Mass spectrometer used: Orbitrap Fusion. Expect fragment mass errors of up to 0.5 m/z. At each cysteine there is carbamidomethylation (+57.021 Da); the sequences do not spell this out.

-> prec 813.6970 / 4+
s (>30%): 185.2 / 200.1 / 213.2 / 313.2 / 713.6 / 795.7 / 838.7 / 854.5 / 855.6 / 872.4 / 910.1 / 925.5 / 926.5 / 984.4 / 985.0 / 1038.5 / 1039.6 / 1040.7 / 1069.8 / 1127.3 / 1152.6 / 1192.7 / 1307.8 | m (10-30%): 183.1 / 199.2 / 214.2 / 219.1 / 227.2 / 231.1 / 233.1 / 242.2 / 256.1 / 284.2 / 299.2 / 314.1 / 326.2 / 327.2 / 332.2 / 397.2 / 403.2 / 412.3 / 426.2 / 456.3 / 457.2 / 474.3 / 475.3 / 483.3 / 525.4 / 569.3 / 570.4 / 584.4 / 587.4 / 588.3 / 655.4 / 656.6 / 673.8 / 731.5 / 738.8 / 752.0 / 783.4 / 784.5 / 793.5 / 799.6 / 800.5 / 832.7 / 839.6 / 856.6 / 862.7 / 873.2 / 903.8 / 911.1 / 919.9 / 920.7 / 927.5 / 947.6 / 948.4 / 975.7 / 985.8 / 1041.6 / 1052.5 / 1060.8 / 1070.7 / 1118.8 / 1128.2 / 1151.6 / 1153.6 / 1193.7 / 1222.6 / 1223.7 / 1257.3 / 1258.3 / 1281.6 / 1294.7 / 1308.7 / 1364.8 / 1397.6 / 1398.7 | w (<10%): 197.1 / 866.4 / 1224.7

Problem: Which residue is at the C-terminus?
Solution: Arginine (R)

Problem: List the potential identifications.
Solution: VLAQLLTEMDGIEQLK(+8)DVTILAATNR(+10)PDR(+10)
Estimated confidence: very strong

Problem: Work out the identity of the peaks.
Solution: y1 = 185.2 | y3 = 397.2 | y13²⁺ = 731.5 | y14²⁺ = 799.6 | y17²⁺ = 984.4 | y19²⁺ = 1069.8 | y19³⁺ = 713.6 | y20²⁺ = 1127.3 | y20³⁺ = 752.0 | y21²⁺ = 1192.7 | y21³⁺ = 795.7 | y22²⁺ = 1257.3 | y22³⁺ = 838.7 | y23²⁺ = 1307.8 | y23³⁺ = 872.4 | y24³⁺ = 910.1 | b2 = 213.2 | b3 = 284.2 | b4 = 412.3 | b5 = 525.4 | a3 = 256.1

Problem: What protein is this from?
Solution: ATPase family gene 2 protein homolog A (AFG2A, Q8NB90), residues 749 to 777.

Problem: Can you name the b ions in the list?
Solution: b2, b3, b4 and b5.